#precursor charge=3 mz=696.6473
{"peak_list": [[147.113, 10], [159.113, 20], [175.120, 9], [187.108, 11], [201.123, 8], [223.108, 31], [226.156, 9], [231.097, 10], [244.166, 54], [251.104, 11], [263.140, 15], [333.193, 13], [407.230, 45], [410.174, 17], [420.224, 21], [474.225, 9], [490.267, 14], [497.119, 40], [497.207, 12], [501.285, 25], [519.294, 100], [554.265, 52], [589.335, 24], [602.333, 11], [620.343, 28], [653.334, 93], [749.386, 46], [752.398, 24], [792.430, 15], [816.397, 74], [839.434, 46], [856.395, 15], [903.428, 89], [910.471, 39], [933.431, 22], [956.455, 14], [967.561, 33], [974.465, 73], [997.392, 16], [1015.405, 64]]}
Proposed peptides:
1. KFGSVTEC(+47.98)DVASYVM(+15.99)YPK, probability 85%
Modifications: trioxidation on C8 and oxidation on M15; Chemical formula: C91H138N20O32S2; Matched intensity: 92%; Backbone bonds with an ion: 14 of 17; Protein: Pyruvate carboxylase (SMACR_05967, A0A8S8ZUM7); Position in protein: 967-984; Precursor neutral mass: 2086.920 Da
Marked peaks: y1 at 147.113, int(SV-28) at 159.113, int(SV) at 187.108, int(VT) at 201.123, int(SY-28) at 223.108, y2-18 at 226.156, int(TE) at 231.097, y2 at 244.166, int(SY) at 251.104, int(YV) at 263.140, b3 at 333.193, y3 at 407.230, int(YVM(+15.99)) at 410.174, b4 at 420.224, y4-64 at 490.267, int(TEC(+47.98)D) at 497.119, int(SYVM(+15.99)) at 497.207, b5-18 at 501.285, b5 at 519.294, y4 at 554.265, y5-64 at 589.335, b6-18 at 602.333, b6 at 620.343, y5 at 653.334, b7 at 749.386, y6-64 at 752.398, y6 at 816.397, y7-64 at 839.434, y7 at 903.428, y8-64 at 910.471, y8-18 at 956.455, y8 at 974.465, b9-18 at 997.392, b9 at 1015.405

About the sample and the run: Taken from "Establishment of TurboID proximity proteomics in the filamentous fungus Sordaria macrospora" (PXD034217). The origin of the sample is Sordaria macrospora. Recorded for this sample: material: mycelium; medium: Sordaria Westergaard's medium with 50 nM biotin and 40 mg/L arginine; time: 4 days growth; treatment: biotin boost 10 µM, 30 min; extract: biotin affinity purification (Strep-Tactin). The protease used was trypsin. Analysis was carried out on Q Exactive HF. Fragment m/z values are singly charged equivalents where a charge could be assigned, and as recorded otherwise.